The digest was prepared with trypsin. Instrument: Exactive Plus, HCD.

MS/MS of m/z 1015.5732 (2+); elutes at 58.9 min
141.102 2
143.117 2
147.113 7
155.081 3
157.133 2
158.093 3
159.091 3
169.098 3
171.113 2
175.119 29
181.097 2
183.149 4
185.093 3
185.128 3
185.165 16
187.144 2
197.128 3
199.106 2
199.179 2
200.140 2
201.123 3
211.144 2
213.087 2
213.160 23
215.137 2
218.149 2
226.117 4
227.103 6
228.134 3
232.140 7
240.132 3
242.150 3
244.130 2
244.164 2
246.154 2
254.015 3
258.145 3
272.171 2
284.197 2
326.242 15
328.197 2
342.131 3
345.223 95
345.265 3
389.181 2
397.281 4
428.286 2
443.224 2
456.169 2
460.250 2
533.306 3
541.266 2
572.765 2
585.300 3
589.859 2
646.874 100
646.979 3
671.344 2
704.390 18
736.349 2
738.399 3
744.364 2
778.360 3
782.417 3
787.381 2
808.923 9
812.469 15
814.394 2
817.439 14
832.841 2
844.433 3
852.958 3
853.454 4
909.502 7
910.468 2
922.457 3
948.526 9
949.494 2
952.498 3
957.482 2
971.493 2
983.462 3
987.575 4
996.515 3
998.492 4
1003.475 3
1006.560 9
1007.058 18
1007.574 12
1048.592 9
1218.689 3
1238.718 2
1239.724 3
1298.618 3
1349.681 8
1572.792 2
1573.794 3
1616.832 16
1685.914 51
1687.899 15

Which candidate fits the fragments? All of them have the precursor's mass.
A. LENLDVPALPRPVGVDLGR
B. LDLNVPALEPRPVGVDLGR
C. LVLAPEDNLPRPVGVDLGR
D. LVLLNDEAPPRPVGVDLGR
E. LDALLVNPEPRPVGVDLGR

Option C.

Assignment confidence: 0.99
Peak labels: 646.87 = y12++; 345.22 = y3; 1685.91 = b16; 175.12 = y1; 213.16 = b2; 1007.06 = prec-NH3++; 704.39 = y13++; 1616.83 = y15-NH3; 185.17 = a2; 326.24 = b3; 1687.90 = y16-NH3; 812.47 = y8; 817.44 = y15++; 1048.59 = y10-NH3; 808.92 = y15-NH3++; 1006.56 = prec-H2O++; 909.50 = y17++; 232.14 = y2; 227.10 = int PE; 853.45 = y16++ isotope; 183.15 = int LP-CO; 397.28 = b4; 738.40 = b7; 342.13 = int PED; 844.43 = y16-NH3++; 852.96 = y16++; 533.31 = y10++; 169.10 = int AP; 158.09 = y1-NH3; 197.13 = int PV; 228.13 = int NL; 185.13 = int LA; 1218.69 = b11; 200.14 = int NL-CO; 211.14 = int LP; 284.20 = int VLA; 328.20 = y3-NH3; 157.13 = int LA-CO; 141.10 = int AP-CO; 171.11 = int LG; 199.11 = int PE-CO; 460.25 = y4; 589.86 = y11++; 143.12 = int LG-CO; 456.17 = int PEDN; 443.22 = y4-NH3